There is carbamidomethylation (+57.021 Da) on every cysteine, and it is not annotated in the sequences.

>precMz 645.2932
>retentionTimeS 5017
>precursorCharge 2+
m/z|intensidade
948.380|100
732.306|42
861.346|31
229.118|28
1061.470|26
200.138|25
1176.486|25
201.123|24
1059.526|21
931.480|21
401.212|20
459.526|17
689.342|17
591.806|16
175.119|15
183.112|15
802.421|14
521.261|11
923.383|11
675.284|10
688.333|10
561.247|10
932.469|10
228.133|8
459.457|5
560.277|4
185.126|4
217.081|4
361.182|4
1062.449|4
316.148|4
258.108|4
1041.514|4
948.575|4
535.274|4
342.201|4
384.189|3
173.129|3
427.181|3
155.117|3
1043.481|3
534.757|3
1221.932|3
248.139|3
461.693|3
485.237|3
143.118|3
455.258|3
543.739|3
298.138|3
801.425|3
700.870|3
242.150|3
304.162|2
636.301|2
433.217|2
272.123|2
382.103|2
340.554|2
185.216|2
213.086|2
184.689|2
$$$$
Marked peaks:
175.119	y1 +R
304.162	y2 +E
401.212	y3 +P
561.247	y4 +C
675.284	y5 +N
732.306	y6 +G
861.346	y7 +E
948.380	y8 +S
1061.470	y9 +I
1176.486	y10 +N(deam)
229.118	b2 +IN(deam)
342.201	b3 +I
384.189	y3-17
201.123	a2
217.081	internal SE
298.138	internal N(deam)IS-18
316.148	internal N(deam)IS
Best match: IN(deam)ISEGNCPER
Probability correct: 99%
PTMs: deamidation on N2; Molecular formula: C51H84N16O21S; Mass error: +0.1 ppm; Matched intensity: 55%; Stretches of unproven order: none

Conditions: Taxonomy: Homo sapiens. Recorded for this sample: strain: U2OS; material: whole cell lysate; method: SILAC (light vs heavy arginine), Q Exactive Top10 DDA. Proteolysis was carried out with trypsin. Fragmentation was carried out by HCD.